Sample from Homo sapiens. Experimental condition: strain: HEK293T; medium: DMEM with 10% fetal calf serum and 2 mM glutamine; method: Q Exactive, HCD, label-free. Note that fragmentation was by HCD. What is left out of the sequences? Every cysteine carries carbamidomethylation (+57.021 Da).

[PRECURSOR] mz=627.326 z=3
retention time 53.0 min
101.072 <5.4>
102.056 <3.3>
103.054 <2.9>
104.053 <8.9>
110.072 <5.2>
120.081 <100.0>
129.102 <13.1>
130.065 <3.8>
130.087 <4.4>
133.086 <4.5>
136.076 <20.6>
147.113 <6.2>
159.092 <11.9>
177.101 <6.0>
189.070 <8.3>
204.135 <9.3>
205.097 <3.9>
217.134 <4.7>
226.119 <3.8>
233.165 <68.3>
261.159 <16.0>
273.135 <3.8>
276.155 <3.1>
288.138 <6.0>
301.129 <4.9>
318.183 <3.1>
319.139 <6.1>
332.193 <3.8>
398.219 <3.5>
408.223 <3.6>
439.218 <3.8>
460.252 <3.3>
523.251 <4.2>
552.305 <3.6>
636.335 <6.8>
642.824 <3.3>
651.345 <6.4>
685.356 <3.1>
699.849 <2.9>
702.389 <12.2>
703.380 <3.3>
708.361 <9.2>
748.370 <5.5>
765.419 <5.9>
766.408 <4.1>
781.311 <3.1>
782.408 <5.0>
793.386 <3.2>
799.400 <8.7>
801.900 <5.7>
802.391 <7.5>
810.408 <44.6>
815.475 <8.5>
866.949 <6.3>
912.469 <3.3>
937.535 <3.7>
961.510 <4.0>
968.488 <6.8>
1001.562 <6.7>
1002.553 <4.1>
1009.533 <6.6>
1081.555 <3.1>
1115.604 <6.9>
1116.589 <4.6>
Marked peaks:
147.113 → y1
204.135 → y2
332.193 → y3
460.252 → y4
702.389 → y6
815.475 → y7
1001.562 → y8
1115.604 → y9
651.345 → y10++
708.361 → y11++
810.408 → y13++
866.949 → y14++
261.159 → b2
318.183 → b3
129.102 → y1-H2O
130.087 → y1-NH3
685.356 → y6-NH3
642.824 → y10-NH3++
699.849 → y11-NH3++
801.900 → y13-NH3++
233.165 → a2
177.101 → int. GF-CO
205.097 → int. GF
273.135 → int. NW-CO
301.129 → int. NW
319.139 → int. GFN
101.072 → imm. Q
120.081 → imm. F
159.092 → imm. W
Leading candidate: FLGFNWNWINKQQGK (0.99)
Formula: C90H126N24O21 | Source protein: Hypoxia-inducible factor 1-alpha inhibitor (HIF1AN, Q9NWT6) | Residues: 162-176 | Observed mass: 1878.956 Da | Stretches of unproven order: N10-K11